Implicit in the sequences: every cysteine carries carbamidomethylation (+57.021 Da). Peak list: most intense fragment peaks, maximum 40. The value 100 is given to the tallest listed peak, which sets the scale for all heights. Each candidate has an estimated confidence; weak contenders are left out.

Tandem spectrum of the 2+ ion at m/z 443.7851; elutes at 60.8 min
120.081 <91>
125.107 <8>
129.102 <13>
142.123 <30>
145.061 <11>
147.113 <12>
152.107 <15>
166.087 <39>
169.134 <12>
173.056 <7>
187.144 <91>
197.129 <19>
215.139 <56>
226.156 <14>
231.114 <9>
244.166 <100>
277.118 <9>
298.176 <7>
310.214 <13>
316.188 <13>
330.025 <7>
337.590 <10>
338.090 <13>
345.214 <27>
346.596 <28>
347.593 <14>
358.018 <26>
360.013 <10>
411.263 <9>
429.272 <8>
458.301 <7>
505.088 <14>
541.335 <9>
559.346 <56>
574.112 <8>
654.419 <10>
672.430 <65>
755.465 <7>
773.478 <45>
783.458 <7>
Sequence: LTITLTPK (0.99)
Modified residues: none | Chemical formula: C41H75N9O12 | Monoisotopic mass: 885.5535 Da | Precursor error: +2.4 ppm | Bonds covered: 7 of 7 | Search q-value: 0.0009 | Neutral mass: 885.556 Da
Annotated peaks: 129.10 (y(1)-H2O) | 147.11 (y(1)) | 187.14 (a(2)) | 197.13 (b(2)-H2O) | 215.14 (b(2)) | 226.16 (y(2)-H2O) | 244.17 (y(2)) | 298.18 (int. TIT-H2O) | 310.21 (b(3)-H2O) | 316.19 (int. TIT) | 345.21 (y(3)) | 411.26 (b(4)-H2O) | 429.27 (b(4)) | 458.30 (y(4)) | 541.34 (y(5)-H2O) | 559.35 (y(5)) | 654.42 (y(6)-H2O) | 672.43 (y(6)) | 755.47 (y(7)-H2O) | 773.48 (y(7))

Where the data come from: organism=Homo sapiens. Sample conditions: strain: A375; material: cell lysate; genotype: overexpression of Flag-GPX4; extract: anti-Flag immunoprecipitation. Peptides were generated by digestion with trypsin. Precursors were fragmented using HCD; instrument: LTQ Orbitrap.